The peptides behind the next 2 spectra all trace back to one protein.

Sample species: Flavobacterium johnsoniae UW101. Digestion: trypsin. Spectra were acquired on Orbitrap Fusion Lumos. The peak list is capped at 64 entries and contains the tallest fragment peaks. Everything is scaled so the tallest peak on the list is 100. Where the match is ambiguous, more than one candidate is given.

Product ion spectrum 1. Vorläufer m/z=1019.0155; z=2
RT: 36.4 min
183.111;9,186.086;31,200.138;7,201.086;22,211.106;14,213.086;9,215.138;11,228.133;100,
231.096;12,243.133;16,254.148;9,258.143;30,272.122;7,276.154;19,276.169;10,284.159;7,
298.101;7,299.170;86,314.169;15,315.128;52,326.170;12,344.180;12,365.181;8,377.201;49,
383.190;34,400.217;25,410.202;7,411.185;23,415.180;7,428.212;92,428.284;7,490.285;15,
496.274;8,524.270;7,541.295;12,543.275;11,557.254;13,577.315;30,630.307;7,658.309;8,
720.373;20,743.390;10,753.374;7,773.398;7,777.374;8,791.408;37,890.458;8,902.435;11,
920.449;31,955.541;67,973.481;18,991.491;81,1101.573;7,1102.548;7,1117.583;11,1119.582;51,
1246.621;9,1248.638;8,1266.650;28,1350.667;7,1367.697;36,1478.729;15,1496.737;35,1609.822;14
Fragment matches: [(186.09, "NA internal"), (200.14, "a2"), (201.09, "AE internal"), (211.11, "b2-NH3"), (213.09, "ET-H2O internal"), (215.14, "LT internal"), (228.13, "b2"), (231.10, "ET internal"), (243.13, "EI internal"), (258.14, "y2-H2O"), (272.12, "AEA internal"), (276.15, "y2"), (276.17, "FK internal"), (299.17, "b3"), (314.17, "AEI internal"), (315.13, "NAE internal"), (326.17, "IET-H2O internal"), (344.18, "IET internal"), (377.20, "y3"), (400.22, "a4"), (410.20, "b4-H2O"), (411.19, "b4-NH3"), (415.18, "AEAE(+14.02) internal"), (428.21, "b4"), (490.29, "y4"), (524.27, "b5-NH3"), (541.30, "b5"), (577.32, "y5"), (720.37, "y6"), (753.37, "b7-H2O"), (773.40, "y7-H2O"), (791.41, "y7"), (902.44, "y8-H2O"), (920.45, "y8"), (973.48, "y9-H2O"), (991.49, "y9"), (1101.57, "y10-H2O"), (1102.55, "y10-NH3"), (1117.58, "b10"), (1119.58, "y10"), (1246.62, "b11"), (1248.64, "y11-H2O"), (1266.65, "y11"), (1350.67, "y12-NH3"), (1367.70, "y12"), (1478.73, "y13-H2O"), (1496.74, "y13"), (1609.82, "y14")]
Putative peptide: INAEIETFKAEAE(+14.02)SLTEK (prob. 90%)

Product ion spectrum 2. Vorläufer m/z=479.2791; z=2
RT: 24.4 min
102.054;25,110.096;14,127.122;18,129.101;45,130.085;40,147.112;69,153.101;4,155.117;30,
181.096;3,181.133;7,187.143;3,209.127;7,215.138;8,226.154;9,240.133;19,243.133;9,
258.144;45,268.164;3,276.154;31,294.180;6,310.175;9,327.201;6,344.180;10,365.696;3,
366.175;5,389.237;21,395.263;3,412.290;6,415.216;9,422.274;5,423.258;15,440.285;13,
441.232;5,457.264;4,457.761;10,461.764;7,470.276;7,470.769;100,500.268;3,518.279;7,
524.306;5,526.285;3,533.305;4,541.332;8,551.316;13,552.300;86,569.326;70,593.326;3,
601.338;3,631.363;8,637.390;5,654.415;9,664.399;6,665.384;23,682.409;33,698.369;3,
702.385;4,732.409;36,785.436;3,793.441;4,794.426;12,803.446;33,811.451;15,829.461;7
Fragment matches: [(102.05, "E immonium"), (127.12, "a1"), (129.10, "y1-H2O"), (130.09, "y1-NH3"), (147.11, "y1"), (155.12, "b1"), (187.14, "TL-CO internal"), (209.13, "b2-NH3"), (215.14, "TL internal"), (226.15, "b2"), (243.13, "LE internal"), (258.14, "y2-H2O"), (276.15, "y2"), (310.18, "b3-NH3"), (327.20, "b3"), (344.18, "TLE internal"), (389.24, "y3"), (412.29, "a4"), (415.22, "ATLE internal"), (422.27, "b4-H2O"), (423.26, "b4-NH3"), (440.29, "b4"), (457.26, "TLEI internal"), (470.28, "p-H2O²⁺"), (470.77, "p-NH3²⁺"), (500.27, "y4-H2O"), (518.28, "y4"), (541.33, "a5"), (551.32, "b5-H2O"), (552.30, "b5-NH3"), (569.33, "b5"), (631.36, "y5"), (654.42, "a6"), (664.40, "b6-H2O"), (665.38, "b6-NH3"), (682.41, "b6"), (732.41, "y6"), (785.44, "y7-H2O"), (793.44, "b7-H2O"), (794.43, "b7-NH3"), (803.45, "y7"), (811.45, "b7")]
Putative peptide: (+26.02)-KATLEIEK (prob. 90%)

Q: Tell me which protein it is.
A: Histone H1 (Fjoh_4227, A5FC40).

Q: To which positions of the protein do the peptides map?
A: INAEIETFKAEAESLTEK (8-25), KATLEIEK (36-43).

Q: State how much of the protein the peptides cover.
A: 26 of 58 residues covered (45%).